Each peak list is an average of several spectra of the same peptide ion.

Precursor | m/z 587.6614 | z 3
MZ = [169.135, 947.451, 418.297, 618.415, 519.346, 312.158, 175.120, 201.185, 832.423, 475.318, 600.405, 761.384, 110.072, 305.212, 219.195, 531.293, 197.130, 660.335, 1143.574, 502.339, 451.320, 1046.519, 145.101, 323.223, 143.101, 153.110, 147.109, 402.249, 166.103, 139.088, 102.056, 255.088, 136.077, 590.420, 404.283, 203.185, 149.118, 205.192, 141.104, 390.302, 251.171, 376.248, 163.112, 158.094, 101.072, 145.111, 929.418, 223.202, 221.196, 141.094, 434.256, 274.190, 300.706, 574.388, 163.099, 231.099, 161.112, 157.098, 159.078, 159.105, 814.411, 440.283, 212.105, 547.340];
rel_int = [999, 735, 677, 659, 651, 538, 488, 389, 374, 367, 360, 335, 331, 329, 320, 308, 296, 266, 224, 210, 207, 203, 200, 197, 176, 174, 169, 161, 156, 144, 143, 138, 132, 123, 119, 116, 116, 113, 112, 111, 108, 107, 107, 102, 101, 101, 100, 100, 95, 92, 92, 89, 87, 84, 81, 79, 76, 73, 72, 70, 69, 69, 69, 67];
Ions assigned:
y1+: 175.120
y2+: 274.190
y3+: 402.249
y4+: 531.293
y5+: 660.335
y6+: 761.384
y7+: 832.423
y8+: 947.451
y9+: 1046.519
y10+: 1143.574
b1+: 418.297
b2+: 519.346
b3+: 618.415
y1-NH3+: 158.094
y7-H2O+: 814.411
b3-H2O+: 600.405
a1+: 390.302
a3+: 590.420
int. VP-CO: 169.135
int. VP: 197.130
int. TE: 231.099
int. PVD: 312.158
imm Q: 101.072
imm E: 102.056
tag ion: 305.212
Match: [+304.2054]-ITVPVDATEEQVR (prob. 0.99)
Calculated monoisotopic mass: 1759.9623 Da
Source protein: Leucine--tRNA ligase (leuS, P07813)
Organism: Escherichia coli
Order taken from the database: none

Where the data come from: Organism(s): Escherichia coli. The data were collected using HCD fragmentation.